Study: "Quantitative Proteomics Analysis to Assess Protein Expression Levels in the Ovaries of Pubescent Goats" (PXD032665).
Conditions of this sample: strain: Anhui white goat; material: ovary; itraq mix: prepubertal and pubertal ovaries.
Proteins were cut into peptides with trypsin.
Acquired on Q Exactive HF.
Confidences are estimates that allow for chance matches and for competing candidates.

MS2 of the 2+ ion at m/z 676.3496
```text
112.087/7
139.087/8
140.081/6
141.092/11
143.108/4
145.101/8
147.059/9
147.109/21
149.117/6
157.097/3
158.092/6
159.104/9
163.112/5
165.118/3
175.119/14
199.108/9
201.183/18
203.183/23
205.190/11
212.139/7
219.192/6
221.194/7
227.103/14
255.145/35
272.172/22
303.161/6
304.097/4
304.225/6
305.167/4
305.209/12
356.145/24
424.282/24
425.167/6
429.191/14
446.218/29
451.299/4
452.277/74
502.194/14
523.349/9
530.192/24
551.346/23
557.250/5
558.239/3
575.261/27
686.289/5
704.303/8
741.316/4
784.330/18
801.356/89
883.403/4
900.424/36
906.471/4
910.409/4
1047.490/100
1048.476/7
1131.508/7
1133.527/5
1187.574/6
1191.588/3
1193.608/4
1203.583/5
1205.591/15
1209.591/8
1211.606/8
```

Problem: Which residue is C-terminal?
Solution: Residue: arginine (R).

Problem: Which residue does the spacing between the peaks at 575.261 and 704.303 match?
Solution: They sit 129.042 apart, and that matches glutamate (E) (residue mass 129.043).

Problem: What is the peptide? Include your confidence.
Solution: (+304.21)-FVPEEC(+71.04)PR (90%)

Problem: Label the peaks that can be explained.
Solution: 175.119 = y1+ +R, 272.172 = y2+ +P, 446.218 = y3+ +C(+71.04), 575.261 = y4+ +E, 704.303 = y5+ +E, 801.356 = y6+ +P, 900.424 = y7+ +V, 452.277 = b1+ +(+304.21)-F, 551.346 = b2+ +V, 158.092 = y1-NH3+, 255.145 = y2-NH3+, 429.191 = y3-NH3+, 557.250 = y4-H2O+, 558.239 = y4-NH3+, 686.289 = y5-H2O+, 784.330 = y6-NH3+, 883.403 = y7-NH3+, 424.282 = a1+, 523.349 = a2+, 199.108 = int. PE-CO, 227.103 = int. PE, 304.097 = int. EC(+71.04), 356.145 = int. PEE, 530.192 = int. PEEC(+71.04), 112.087 = imm(R-NH3)

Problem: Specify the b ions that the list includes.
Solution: b1 and b2.